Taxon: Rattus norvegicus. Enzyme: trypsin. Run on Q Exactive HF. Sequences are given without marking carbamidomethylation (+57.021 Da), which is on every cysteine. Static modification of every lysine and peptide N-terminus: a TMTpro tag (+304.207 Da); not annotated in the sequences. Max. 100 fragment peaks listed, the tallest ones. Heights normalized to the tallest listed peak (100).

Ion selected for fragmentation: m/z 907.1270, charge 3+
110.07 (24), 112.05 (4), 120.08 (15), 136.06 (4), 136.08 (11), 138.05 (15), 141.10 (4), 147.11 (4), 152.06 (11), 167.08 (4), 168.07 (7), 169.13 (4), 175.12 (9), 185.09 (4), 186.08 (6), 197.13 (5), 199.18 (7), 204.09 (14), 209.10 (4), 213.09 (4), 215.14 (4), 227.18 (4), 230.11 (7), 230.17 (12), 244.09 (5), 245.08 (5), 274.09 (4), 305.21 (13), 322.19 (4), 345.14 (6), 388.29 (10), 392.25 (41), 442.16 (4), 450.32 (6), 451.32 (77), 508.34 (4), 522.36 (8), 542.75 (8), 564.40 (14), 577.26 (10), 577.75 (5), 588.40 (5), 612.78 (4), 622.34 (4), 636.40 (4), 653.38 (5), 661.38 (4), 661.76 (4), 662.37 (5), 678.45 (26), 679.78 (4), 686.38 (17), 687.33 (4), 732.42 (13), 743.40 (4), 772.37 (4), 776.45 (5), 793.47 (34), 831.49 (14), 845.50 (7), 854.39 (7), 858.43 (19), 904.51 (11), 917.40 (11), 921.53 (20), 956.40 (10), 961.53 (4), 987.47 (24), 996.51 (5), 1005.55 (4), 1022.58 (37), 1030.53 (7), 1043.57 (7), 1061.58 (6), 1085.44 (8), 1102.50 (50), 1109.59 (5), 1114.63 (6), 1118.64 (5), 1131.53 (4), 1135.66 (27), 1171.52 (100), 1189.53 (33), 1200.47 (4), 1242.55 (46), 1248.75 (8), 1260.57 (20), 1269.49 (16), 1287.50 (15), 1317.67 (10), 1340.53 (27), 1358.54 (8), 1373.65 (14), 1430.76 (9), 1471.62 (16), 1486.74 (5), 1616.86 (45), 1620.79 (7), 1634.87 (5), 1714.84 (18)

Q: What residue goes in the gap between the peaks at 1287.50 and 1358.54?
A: The gap equals 71.04 and corresponds to alanine (A), which has a residue mass of 71.04.

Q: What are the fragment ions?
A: 451.32 = y1, 564.40 = y2, 678.45 = y3, 793.47 = y4, 921.53 = y5, 1022.58 = y6, 1135.66 = y7, 1248.75 = y8, 392.25 = b1, 956.40 = b6, 1085.44 = b7, 1200.47 = b8, 1287.50 = b9, 1358.54 = b10, 1471.62 = b11, 776.45 = y4-17, 904.51 = y5-17, 1005.55 = y6-17, 1118.64 = y7-17, 686.38 = b4-98, 743.40 = b5-98, 858.43 = b6-98, 987.47 = b7-98, 1102.50 = b8-98, 1189.53 = b9-98, 1269.49 = b9-18, 1260.57 = b10-98, 1340.53 = b10-18, 1373.65 = b11-98, 1486.74 = b12-98, 197.13 = internal LT-18, 199.18 = internal LI-28, 215.14 = internal LT, 227.18 = internal LI, 230.11 = internal TQ, 244.09 = internal QD, 245.08 = internal DE, 345.14 = internal TQD, 305.21 = intact tag

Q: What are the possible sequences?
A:
- SPS(+79.97)QGDEDSALILTQDNLK	0.95